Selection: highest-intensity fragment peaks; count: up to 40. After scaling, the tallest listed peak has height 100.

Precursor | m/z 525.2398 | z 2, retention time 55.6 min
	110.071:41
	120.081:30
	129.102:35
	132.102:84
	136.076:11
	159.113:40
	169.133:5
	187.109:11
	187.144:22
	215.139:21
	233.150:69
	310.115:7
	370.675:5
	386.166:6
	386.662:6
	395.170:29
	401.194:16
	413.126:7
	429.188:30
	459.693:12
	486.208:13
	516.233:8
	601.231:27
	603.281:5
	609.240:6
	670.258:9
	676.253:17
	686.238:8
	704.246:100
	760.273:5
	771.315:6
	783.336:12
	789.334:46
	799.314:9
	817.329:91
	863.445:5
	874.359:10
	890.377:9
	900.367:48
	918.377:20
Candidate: SGFHGDCLTL - 99%
PTMs: none | Molecular formula: C45H68N12O15S | Calculated mass: 1048.4648 Da | Intensity explained: 77% | Cleavages seen: 6 of 9 | Protein match: Proteasome subunit beta type-1 (PSMB1, P20618) | Taxon: Homo sapiens
What each peak is:
	110.071:41 [H immonium]
	120.081:30 [F immonium]
	129.102:35 [?]
	132.102:84 [y1]
	136.076:11 [?]
	159.113:40 [?]
	169.133:5 [?]
	187.109:11 [?]
	187.144:22 [?]
	215.139:21 [y2-H2O]
	233.150:69 [y2]
	310.115:7 [internal HGD]
	370.675:5 [y7-H2O++]
	386.166:6 [?]
	386.662:6 [?]
	395.170:29 [?]
	401.194:16 [a4]
	413.126:7 [internal HGDC]
	429.188:30 [b4]
	459.693:12 [b9++]
	486.208:13 [b5]
	516.233:8 [parent-H2O++]
	601.231:27 [b6]
	603.281:5 [y6-H2O]
	609.240:6 [?]
	670.258:9 [?]
	676.253:17 [a7]
	686.238:8 [b7-H2O]
	704.246:100 [b7]
	760.273:5 [?]
	771.315:6 [?]
	783.336:12 [?]
	789.334:46 [a8]
	799.314:9 [b8-H2O]
	817.329:91 [b8]
	863.445:5 [?]
	874.359:10 [?]
	890.377:9 [a9]
	900.367:48 [b9-H2O]
	918.377:20 [b9]

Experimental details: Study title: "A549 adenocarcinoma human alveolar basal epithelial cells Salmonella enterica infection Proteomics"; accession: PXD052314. Species in the dataset: Escherichia coli and Homo sapiens. The sample: strain: A549; material: cells. Sample preparation did not include digestion with a protease. Fragmentation: HCD; instrument: Orbitrap Exploris 480.